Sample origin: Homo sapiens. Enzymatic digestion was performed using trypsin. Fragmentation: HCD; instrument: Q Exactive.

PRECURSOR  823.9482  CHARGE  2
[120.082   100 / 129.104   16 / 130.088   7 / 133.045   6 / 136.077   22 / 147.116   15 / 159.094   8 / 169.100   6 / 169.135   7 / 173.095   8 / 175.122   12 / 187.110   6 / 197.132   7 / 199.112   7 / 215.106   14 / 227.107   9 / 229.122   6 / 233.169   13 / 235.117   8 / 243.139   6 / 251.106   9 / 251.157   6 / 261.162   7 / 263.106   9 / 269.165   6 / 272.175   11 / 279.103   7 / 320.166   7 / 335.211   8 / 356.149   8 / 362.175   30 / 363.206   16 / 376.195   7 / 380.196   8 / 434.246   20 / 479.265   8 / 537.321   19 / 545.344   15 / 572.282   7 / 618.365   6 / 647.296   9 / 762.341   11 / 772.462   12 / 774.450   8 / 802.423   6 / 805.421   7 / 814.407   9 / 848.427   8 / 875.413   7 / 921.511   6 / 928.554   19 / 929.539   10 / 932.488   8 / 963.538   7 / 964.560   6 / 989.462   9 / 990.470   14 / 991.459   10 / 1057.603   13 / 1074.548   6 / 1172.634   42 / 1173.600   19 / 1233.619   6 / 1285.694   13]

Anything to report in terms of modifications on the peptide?
The answer is no.

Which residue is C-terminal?
K (lysine).

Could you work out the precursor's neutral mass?
First m/z − 1.00728, then × 2: 1645.882 Da.

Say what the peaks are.
imm. F: 120.082
y1-H2O: 129.104
y1-NH3: 130.088
y1: 147.116
a2: 187.110
b2: 215.106
b3: 362.175
y5: 545.344
b5-H2O: 572.282
y7: 772.462
b8: 875.413
y9: 928.554
b9: 989.462
y10: 1057.603
y11: 1172.634
y12: 1285.694

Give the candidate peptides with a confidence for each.
VDFIDEGVNIGLEVK (confidence 99%)

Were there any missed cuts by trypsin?
Zero.

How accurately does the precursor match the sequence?
We calculate m/z 823.9354, so the error is +15.5 ppm.